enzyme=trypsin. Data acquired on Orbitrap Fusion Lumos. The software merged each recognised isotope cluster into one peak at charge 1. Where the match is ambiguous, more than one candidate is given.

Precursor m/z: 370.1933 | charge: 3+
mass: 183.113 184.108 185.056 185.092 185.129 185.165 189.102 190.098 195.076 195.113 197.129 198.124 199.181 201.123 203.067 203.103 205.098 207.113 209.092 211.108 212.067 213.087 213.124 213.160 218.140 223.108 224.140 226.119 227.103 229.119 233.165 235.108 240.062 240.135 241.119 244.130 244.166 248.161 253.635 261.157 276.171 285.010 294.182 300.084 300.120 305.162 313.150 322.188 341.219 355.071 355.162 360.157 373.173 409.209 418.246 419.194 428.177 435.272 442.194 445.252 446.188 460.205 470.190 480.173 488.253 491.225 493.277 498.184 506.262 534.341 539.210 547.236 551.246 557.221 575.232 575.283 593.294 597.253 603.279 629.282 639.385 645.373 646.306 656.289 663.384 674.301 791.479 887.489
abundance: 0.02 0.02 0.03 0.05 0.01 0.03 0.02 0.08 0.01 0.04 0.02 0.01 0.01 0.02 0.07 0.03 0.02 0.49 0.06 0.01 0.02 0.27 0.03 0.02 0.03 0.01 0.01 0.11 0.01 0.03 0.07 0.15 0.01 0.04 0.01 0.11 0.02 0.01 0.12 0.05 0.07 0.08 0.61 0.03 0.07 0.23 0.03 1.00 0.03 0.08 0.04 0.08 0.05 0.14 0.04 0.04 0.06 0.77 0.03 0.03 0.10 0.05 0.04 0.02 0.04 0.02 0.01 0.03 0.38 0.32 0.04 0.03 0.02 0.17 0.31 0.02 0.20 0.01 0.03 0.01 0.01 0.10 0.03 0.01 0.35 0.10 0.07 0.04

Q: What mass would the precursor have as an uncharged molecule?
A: 1107.558 Da [(m/z − 1.00728) × 3].

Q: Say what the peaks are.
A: y_2 +FR (322.188), y_3 +L (435.272), y_3++ (218.140), y_4 +V (534.341), y_5 +E (663.384), y_6 +K (791.479), b_2 +DS (203.067), b_4 +DK (446.188), b_5 +E (575.232), b_6 +V (674.301), y_2-NH3 (305.162), y_3-NH3 (418.246), y_5-H2O (645.373), b_2-H2O (185.056), b_3-H2O (300.084), b_4-H2O (428.177), b_5-H2O (557.221), b_6-H2O (656.289), a_5 (547.236), a_6 (646.306), int VL-CO (185.165), int EV-CO (201.123), int EV-H2O (211.108), int VL (213.160), int EV (229.119), int DK (244.130), int DKE-H2O (355.162), int DKE (373.173), int SDKE (460.205)

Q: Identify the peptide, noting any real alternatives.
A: DSDKEVLFR (prob. 0.99)

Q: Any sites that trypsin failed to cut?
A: The number of missed sites is 1: after K4.

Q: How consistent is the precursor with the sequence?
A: By calculation the m/z is 370.1926, which means an error of +1.8 ppm.